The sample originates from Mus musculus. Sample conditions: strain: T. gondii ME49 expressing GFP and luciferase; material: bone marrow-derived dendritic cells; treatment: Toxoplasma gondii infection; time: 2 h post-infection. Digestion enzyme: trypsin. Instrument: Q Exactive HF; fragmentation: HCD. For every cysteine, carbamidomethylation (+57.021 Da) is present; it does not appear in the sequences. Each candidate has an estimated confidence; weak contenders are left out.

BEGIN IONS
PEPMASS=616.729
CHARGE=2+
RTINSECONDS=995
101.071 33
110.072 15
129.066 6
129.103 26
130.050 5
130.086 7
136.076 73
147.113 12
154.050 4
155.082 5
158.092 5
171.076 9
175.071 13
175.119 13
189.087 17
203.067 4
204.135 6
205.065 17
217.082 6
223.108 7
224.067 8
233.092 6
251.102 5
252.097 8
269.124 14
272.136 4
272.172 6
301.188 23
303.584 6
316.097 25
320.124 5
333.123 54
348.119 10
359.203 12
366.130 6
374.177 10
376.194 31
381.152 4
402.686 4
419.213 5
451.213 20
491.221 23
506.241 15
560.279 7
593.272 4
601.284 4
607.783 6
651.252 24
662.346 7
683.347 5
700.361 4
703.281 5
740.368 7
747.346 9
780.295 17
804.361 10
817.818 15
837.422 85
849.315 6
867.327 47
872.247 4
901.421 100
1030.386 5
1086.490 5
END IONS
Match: DSYSECN[Deamidated]SNR
Estimated probability: 95%
Modified residues: deamidation on N7; Monoisotopic mass: 1231.4411 Da; Share of listed intensity explained: 29%; Cleavages seen: 7 of 9; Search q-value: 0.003; Protein: Phosphatidylinositol 3,4,5-trisphosphate-dependent Rac exchanger 1 protein (Prex1, Q69ZK0); Location: 1159-1168; Taxon: Mus musculus; Residues whose order the peaks leave open: D1-S2, S8-N9
Assigned peaks: 136.076 immonium Y; 867.327 y_7+; 376.194 y_3+; 651.252 y_5+; 491.221 y_4+; 780.295 y_6+; 175.119 y_1+; 175.071 a_2+; 348.119 b_3-H2O+; 366.130 b_3+; 849.315 y_7-H2O+; 1030.386 y_8+; 158.092 y_1-NH3+; 203.067 b_2+; 272.136 y_2-NH3+